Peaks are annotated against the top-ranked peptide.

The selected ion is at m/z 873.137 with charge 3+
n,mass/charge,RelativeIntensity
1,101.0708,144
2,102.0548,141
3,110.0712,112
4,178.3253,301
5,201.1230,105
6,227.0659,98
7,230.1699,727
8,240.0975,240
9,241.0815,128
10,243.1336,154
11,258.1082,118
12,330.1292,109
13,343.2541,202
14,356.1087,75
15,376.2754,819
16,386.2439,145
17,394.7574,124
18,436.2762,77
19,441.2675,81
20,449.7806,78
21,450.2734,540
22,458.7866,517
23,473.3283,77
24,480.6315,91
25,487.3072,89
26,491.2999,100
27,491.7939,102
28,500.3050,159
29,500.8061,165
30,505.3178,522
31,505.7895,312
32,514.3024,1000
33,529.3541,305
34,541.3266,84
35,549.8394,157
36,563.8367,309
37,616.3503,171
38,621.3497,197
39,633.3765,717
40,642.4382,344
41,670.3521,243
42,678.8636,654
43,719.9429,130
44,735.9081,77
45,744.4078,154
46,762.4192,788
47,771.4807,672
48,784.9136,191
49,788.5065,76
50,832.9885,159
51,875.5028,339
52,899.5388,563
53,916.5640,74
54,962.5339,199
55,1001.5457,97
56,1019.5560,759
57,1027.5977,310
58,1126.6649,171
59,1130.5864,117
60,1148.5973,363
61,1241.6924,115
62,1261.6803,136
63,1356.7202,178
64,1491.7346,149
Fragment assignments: 376.2754 = y1; 505.3178 = y2; 633.3765 = y3; 762.4192 = y4; 875.5028 = y5; 962.5339 = y6; 1019.5560 = y7; 1148.5973 = y8; 1261.6803 = y9; 1491.7346 = y11; 529.3541 = b2; 642.4382 = b3; 771.4807 = b4; 386.2439 = b4^2+; 899.5388 = b5; 450.2734 = b5^2+; 1027.5977 = b6; 514.3024 = b6^2+; 1126.6649 = b7; 563.8367 = b7^2+; 1241.6924 = b8; 621.3497 = b8^2+; 1356.7202 = b9; 678.8636 = b9^2+; 487.3072 = y2-18; 616.3503 = y3-17; 744.4078 = y4-18; 1001.5457 = y7-18; 1130.5864 = y8-18; 441.2675 = b5-18^2+; 505.7895 = b6-17^2+; 670.3521 = b9-17^2+; 201.1230 = internal-SL; 240.0975 = internal-EQ-18; 243.1336 = internal-LE; 258.1082 = internal-EQ; 330.1292 = internal-VDD; 101.0708 = immonium Q; 102.0548 = immonium E; 230.1699 = cleaved tag
Interpretation: [+229.1629]-VK[+72.0211]LEQQVDDLEGSLEQEK[+229.1629]
Conf.: 0.75
Not ruled out: another sequence or form (prob. 0.25)
Measured neutral mass: 2616.389 Da

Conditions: The specimen is from Mus musculus. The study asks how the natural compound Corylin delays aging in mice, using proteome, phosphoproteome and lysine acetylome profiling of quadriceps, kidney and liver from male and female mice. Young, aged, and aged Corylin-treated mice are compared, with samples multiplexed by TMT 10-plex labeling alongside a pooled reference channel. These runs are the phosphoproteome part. Sample conditions: strain: C57BL/6J; material: quadriceps muscle; extract: TiO2 phosphopeptide enrichment (acetyl-lysine flow-through); sex: female; mixed groups: young, aged, aged + Corylin, pooled reference. Digest: trypsin. Tandem mass spectra were obtained on Orbitrap Fusion Lumos.